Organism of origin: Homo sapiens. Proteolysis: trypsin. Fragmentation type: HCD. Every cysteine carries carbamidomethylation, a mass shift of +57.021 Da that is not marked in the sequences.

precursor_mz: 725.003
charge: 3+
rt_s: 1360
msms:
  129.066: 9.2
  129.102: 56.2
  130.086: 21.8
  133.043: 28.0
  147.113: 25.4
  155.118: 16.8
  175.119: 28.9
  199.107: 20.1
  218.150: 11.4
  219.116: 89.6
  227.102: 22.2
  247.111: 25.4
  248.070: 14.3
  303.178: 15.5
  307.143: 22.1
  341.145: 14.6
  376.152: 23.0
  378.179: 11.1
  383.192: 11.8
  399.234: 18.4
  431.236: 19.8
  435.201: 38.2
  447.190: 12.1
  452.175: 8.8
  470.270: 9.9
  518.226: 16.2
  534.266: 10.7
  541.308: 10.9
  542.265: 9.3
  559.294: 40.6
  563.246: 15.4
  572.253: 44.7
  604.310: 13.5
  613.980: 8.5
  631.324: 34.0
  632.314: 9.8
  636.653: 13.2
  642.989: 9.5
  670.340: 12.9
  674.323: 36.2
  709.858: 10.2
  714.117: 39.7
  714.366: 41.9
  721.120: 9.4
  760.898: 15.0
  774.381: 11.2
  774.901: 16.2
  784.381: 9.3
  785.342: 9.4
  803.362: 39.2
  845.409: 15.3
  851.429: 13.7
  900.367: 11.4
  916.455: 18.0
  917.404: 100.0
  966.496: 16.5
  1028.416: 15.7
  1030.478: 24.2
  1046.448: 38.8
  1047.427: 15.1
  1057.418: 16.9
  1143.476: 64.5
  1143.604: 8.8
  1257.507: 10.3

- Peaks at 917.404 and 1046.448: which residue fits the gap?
  Observed 129.044, residue mass 129.043, matched to glutamate (E).

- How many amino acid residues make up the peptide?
  It has 20 residues.

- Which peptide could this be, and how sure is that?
  1) M[+15.9949]VEAAKGAAANPENEDQQQR (0.99)

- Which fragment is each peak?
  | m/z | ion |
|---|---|
| 129.066 | internal GA |
| 175.119 | y1 |
| 199.107 | internal PE-CO |
| 219.116 | a2 |
| 227.102 | internal PE |
| 247.111 | b2 |
| 303.178 | y2 |
| 341.145 | internal NPE |
| 376.152 | b3 |
| 383.192 | b4-CH4SO |
| 431.236 | y3 |
| 447.190 | b4 |
| 518.226 | b5 |
| 542.265 | y4-NH3 |
| 559.294 | y4 |
| 563.246 | y9-H2O++ |
| 572.253 | y9++ |
| 674.323 | y5 |
| 774.381 | b8 |
| 803.362 | y6 |
| 845.409 | b9 |
| 916.455 | b10 |
| 917.404 | y7 |
| 966.496 | b11-CH4SO |
| 1046.448 | y8 |

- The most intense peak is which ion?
  What appears at m/z 917.404 is y7, namely the last 7 residues (NEDQQQR), charge 1+.